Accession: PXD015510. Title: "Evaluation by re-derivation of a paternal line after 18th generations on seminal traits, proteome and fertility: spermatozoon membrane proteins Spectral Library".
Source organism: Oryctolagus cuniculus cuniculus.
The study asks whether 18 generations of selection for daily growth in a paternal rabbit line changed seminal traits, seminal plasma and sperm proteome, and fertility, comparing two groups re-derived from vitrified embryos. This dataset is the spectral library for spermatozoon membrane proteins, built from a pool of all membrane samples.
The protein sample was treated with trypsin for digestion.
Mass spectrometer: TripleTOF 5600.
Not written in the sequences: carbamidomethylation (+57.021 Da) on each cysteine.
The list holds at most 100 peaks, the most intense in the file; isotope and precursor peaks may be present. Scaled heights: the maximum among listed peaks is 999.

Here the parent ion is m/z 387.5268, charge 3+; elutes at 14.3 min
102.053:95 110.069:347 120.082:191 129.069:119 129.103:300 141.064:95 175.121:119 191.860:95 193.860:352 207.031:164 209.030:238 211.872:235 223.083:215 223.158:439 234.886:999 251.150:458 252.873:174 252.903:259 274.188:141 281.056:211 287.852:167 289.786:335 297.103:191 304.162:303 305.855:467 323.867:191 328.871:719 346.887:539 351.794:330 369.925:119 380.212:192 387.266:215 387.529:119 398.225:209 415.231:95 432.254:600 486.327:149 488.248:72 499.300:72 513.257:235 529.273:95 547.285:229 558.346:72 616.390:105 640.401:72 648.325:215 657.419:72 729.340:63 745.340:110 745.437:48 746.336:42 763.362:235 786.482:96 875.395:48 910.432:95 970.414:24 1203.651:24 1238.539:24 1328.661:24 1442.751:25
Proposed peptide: HLFDTDKER (confidence 0.99)
Calculated mass: 1159.5622 Da
Precursor mass error: -3.1 ppm
Matched intensity: 35%
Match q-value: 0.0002
Source protein: Glucose-6-phosphate isomerase (GPI, Q9N1E2)
Residues: 28-36
Species: Oryctolagus cuniculus
Measured neutral mass: 1159.559 Da
What each peak is:
y3	432.254
b2	251.150
a2	223.158
imm(H)	110.069
y2	304.162
b4	513.257
y6	763.362
y4	547.285
y5	648.325
b3	398.225
b3-H2O	380.212
imm(F)	120.082
y1	175.121
parent³⁺	387.529
y6-H2O	745.340
y3-NH3	415.231
y4-H2O	529.273
y7	910.432
y6-H2O M+1	746.336